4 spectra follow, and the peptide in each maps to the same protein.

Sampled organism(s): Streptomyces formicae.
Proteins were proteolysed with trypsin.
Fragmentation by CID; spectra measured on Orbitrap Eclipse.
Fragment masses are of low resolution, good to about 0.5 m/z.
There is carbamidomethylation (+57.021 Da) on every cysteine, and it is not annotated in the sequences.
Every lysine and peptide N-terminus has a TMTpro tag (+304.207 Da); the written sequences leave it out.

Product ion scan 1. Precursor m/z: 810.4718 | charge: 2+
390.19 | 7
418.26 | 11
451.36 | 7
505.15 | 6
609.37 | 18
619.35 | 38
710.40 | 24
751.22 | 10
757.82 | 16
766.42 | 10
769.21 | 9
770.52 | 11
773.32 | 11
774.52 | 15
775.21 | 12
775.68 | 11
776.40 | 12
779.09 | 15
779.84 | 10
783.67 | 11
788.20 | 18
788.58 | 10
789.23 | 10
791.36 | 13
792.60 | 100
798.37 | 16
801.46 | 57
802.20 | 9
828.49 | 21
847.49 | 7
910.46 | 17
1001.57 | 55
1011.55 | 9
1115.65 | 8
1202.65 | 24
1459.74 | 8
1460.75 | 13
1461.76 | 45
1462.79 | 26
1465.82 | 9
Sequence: ISNPGHTGTK (confidence 99%)
Annotated peaks: 451.36 [y1] | 609.37 [y3] | 710.40 [y4] | 847.49 [y5] | 1001.57 [y7] | 1115.65 [y8] | 1202.65 [y9] | 418.26 [b1] | 505.15 [b2] | 619.35 [b3] | 773.32 [b5] | 910.46 [b6] | 1011.55 [b7] | 390.19 [a1] | 801.46 [parent-H2O^2]

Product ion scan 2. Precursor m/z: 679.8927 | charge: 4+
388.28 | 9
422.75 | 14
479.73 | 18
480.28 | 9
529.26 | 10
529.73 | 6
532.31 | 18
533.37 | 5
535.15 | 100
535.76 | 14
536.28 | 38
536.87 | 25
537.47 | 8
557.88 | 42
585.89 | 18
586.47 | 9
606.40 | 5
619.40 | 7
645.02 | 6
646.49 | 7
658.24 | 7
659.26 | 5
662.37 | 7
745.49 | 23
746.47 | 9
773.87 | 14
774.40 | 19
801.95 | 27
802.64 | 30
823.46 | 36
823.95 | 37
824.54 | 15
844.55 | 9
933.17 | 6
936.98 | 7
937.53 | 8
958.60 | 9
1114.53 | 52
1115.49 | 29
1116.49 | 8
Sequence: LDLVVNIVKPSGVDDPNSAR (confidence 99%)
Annotated peaks: 774.40 [y7] | 1114.53 [y11] | 557.88 [y11^2] | 773.87 [y12^2] | 823.46 [y13^2] | 936.98 [y15^2] | 658.24 [y16^3] | 533.37 [b2] | 646.49 [b3] | 745.49 [b4] | 844.55 [b5] | 422.75 [b5^2] | 958.60 [b6] | 585.89 [b8^2] | 801.95 [b9^2] | 746.47 [b4 isotope] | 1115.49 [y11 isotope]

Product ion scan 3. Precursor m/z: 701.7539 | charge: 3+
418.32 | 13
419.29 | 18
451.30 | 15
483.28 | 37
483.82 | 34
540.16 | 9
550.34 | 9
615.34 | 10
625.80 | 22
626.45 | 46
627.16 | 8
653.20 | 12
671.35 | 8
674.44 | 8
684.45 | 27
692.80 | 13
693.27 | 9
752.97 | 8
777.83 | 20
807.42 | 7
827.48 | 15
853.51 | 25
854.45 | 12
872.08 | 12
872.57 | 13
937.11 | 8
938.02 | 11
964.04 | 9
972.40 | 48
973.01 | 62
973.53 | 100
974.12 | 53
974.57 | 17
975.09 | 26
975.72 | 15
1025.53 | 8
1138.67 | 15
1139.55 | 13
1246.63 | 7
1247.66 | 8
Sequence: KLDIGDSSEVK (confidence 99%)
Annotated peaks: 451.30 [y1] | 550.34 [y2] | 853.51 [y5] | 1025.53 [y7] | 1138.67 [y8] | 627.16 [y9^2] | 483.28 [b3^2] | 540.16 [b4^2] | 625.80 [b6^2] | 777.83 [b9^2] | 418.32 [y5-H2O^2] | 854.45 [y5 isotope] | 1139.55 [y8 isotope]

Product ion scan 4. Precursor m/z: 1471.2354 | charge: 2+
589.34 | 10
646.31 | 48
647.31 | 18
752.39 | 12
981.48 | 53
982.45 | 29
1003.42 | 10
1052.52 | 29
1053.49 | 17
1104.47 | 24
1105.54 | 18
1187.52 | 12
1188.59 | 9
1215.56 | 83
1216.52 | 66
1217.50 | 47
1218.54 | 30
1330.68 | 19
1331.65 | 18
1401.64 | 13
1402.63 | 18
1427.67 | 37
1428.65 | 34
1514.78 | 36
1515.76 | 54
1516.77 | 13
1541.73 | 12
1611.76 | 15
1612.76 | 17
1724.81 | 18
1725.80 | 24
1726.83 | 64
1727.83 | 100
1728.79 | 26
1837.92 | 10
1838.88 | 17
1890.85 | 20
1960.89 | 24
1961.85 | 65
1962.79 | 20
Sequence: VANYGGDAYPDLAILTNAGDGVWER (confidence 99%)
Annotated peaks: 646.31 [y5] | 1003.42 [y9] | 1104.47 [y10] | 1330.68 [y12] | 1401.64 [y13] | 1514.78 [y14] | 1726.83 [y16] | 1960.89 [y18] | 752.39 [b4] | 981.48 [b7] | 1052.52 [b8] | 1215.56 [b9] | 1427.67 [b11] | 1611.76 [b13] | 1724.81 [b14] | 1837.92 [b15] | 1612.76 [y15-NH3] | 1187.52 [a9] | 589.34 [b3 or y4] | 647.31 [y5 isotope] | 982.45 [b7 isotope] | 1053.49 [b8 isotope] | 1105.54 [y10 isotope] | 1216.52 [b9 isotope] | 1331.65 [y12 isotope] | 1428.65 [b11 isotope]

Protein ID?
VCBS repeat-containing protein (KY5_8032c, A0A291QMH7).

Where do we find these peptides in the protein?
ISNPGHTGTK (71-80), LDLVVNIVKPSGVDDPNSAR (123-142), KLDIGDSSEVK (163-173), VANYGGDAYPDLAILTNAGDGVWER (177-201).

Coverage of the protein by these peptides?
Coverage by residue: 66 of 248 (27%).